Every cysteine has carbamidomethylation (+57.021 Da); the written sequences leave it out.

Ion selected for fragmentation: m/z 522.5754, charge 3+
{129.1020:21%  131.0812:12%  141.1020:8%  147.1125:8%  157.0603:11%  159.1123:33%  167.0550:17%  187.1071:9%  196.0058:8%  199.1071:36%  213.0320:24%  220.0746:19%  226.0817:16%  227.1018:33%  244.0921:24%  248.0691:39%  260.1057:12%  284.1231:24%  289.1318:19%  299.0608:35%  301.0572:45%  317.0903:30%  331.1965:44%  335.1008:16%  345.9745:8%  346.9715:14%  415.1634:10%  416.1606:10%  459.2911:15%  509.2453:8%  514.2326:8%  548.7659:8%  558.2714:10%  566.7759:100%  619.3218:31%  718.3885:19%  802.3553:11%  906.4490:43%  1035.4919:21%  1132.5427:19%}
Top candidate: SCSVPEGMVCKPSK (confidence 99%)
PTMs: only the fixed ones
Matched intensity: 71%
Taxon: Homo sapiens
Measured neutral mass: 1564.704 Da
Ions assigned:
y10++	566.7759
y3	331.1965
y8	906.4490
b2	248.0691
internal-PE-CO	199.1071
internal-PE	227.1018
internal-SV-CO	159.1123
y5	619.3218
b3-H2O	317.0903
internal-PEG	284.1231
y9	1035.4919
y1-H2O	129.1020
y10	1132.5427
y6	718.3885
a2	220.0746
internal-CK	289.1318
b3	335.1008
y4	459.2911
internal-VC	260.1057
internal-PEGM	415.1634
b4-H2O	416.1606
internal-SV	187.1071
internal-PEGMV	514.2326
y9-H2O++	509.2453
y1	147.1125

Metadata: Species: Homo sapiens. Conditions of this sample: strain: MDA-MB-231; material: conditioned medium (secretome); method: SILAC, Q Exactive. Proteins were digested with trypsin. MS2 fragmentation method: HCD.